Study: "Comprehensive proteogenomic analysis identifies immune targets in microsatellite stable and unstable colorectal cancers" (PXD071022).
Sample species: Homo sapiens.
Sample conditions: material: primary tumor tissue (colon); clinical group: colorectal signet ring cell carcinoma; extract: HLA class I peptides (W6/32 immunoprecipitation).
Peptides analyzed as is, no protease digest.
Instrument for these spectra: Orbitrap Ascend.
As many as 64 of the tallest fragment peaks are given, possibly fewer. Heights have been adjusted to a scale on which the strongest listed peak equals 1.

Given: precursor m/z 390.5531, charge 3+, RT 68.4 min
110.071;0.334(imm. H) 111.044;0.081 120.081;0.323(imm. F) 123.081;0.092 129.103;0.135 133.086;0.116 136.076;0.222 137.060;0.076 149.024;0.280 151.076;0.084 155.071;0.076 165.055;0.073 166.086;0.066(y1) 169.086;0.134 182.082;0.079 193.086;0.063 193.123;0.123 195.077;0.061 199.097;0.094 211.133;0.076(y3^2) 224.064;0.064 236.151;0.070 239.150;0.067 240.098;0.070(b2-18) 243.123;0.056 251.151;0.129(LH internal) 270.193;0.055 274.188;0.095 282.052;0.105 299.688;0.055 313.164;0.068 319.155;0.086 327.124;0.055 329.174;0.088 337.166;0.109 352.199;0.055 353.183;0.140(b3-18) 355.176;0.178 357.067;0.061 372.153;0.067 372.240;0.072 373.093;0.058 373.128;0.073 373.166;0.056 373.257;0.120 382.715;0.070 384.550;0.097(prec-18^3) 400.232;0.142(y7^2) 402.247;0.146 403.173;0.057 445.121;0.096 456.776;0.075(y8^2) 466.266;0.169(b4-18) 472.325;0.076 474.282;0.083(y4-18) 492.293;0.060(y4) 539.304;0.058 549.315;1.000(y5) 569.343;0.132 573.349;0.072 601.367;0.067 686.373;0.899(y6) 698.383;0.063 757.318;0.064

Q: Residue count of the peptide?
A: Its length is 10 residues.

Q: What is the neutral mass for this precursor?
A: Subtract 1.00728 from the m/z and multiply the result by 3: 1168.637 Da.

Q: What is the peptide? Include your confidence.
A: {"QEILHGAVRF": "confident, 99%"}

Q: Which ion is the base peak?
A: m/z 549.315, ion y5, the last 5 residues (GAVRF), charge 1+.

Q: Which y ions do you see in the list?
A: y1, y3, y4, y5, y6, y7 and y8.